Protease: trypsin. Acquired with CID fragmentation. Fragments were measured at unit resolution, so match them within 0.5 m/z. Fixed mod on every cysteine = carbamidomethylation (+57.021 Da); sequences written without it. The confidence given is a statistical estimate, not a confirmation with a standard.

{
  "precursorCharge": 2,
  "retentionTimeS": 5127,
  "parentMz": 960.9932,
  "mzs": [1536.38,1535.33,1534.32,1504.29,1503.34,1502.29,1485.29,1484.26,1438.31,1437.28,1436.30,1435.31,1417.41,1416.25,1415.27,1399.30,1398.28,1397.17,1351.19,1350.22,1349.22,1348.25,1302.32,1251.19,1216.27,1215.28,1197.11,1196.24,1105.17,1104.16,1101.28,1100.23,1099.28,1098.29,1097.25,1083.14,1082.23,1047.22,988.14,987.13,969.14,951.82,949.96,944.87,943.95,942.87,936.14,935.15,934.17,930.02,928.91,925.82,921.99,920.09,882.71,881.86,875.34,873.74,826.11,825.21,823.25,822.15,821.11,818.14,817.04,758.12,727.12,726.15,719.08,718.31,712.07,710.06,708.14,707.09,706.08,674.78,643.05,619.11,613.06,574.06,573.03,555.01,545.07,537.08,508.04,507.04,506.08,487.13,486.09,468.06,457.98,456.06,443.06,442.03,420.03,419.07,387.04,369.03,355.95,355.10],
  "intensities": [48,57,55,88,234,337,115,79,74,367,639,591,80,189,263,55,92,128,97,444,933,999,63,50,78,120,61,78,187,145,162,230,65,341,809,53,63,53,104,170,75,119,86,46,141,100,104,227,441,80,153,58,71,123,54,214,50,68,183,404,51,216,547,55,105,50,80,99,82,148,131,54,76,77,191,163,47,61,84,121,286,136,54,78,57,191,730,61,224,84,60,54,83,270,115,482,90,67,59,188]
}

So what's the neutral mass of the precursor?
1919.972 Da, the result of (m/z minus 1.00728) times 2.

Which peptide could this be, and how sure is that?
* SALDVSPFGLIDSLSPM[Oxidation]R (99%)

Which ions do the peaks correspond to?
419.07 → y3+ +PM[Oxidation]R
506.08 → y4+ +S
619.11 → y5+ +L
706.08 → y6+ +S
821.11 → y7+ +D
934.17 → y8+ +I
1047.22 → y9+ +L
1104.16 → y10+ +G
1348.25 → y12+ +PF
674.78 → y12++
1435.31 → y13+ +S
718.31 → y13++
825.21 → y15++ +DV
881.86 → y16++ +L
387.04 → b4+
486.09 → b5+ +V
573.03 → b6+ +S
817.04 → b8+ +PF
987.13 → b10+ +GL
1100.23 → b11+ +I
1215.28 → b12+ +D
1302.32 → b13+ +S
1502.29 → b15+ +LS
369.03 → b4-H2O+
468.06 → b5-H2O+
555.01 → b6-H2O+
969.14 → b10-H2O+
1082.23 → b11-H2O+
457.98 → a5+
545.07 → a6+
951.82 → parent-H2O++
420.03 → y3+ isotope
487.13 → b5+ isotope
507.04 → y4+ isotope
574.06 → b6+ isotope
707.09 → y6+ isotope
818.14 → b8+ isotope
822.15 → y7+ isotope
935.15 → y8+ isotope
988.14 → b10+ isotope
1083.14 → b11-H2O+ isotope
1101.28 → b11+ isotope
1216.27 → b12+ isotope
1349.22 → y12+ isotope
1436.30 → y13+ isotope
1503.34 → b15+ isotope

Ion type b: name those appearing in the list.
b4, b5, b6, b8, b10, b11, b12, b13 and b15.

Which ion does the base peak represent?
m/z 1348.25, ion y12+, the last 12 residues (PFGLIDSLSPMR), charge 1+.

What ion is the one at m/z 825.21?
Peak at m/z 825.21, assigned y15++: the last 15 residues (DVSPFGLIDSLSPMR), charge 2+.